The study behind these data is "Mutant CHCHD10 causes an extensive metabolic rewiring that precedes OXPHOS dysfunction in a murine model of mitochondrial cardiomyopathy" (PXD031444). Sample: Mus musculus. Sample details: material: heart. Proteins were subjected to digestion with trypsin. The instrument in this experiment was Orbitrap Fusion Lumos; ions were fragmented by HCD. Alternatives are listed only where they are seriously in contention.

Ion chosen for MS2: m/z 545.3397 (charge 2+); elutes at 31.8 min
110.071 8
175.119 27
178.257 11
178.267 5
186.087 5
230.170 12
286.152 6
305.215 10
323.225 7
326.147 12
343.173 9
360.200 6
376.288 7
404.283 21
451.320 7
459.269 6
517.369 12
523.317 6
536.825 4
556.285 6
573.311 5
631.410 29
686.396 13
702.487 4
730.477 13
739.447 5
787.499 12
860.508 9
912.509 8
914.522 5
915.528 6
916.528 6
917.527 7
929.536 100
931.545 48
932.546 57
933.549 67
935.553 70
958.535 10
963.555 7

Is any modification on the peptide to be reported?
Yes, it carries a TMTpro tag on the N-terminus.

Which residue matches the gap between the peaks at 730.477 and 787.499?
A difference of 57.022 is observed; it matches glycine (G), residue mass 57.021.

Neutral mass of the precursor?
From (m/z − 1.00728) × 2 we get 1088.665 Da.

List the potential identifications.
(+304.21)-VINVGQR - 0.99

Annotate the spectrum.
mz,ion
175.119,y1
286.152,y2-NH3
305.215,tag ion
343.173,y3-NH3
360.200,y3
376.288,a1
404.283,b1
459.269,y4
517.369,b2
536.825,p-NH3(2+)
556.285,y5-NH3
573.311,y5
631.410,b3
686.396,y6
702.487,a4
730.477,b4
787.499,b5

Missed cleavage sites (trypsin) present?
No, none.

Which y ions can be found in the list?
y1, y3, y4, y5 and y6.

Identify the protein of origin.
6-phosphofructo-2-kinase/fructose-2,6-bisphosphatase 2 (Q8CDS6), residues 220 to 226 (not unique: other genes encoding it, 1).

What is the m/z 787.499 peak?
m/z 787.499: b5, the first 5 residues (VINVG), charge 1+.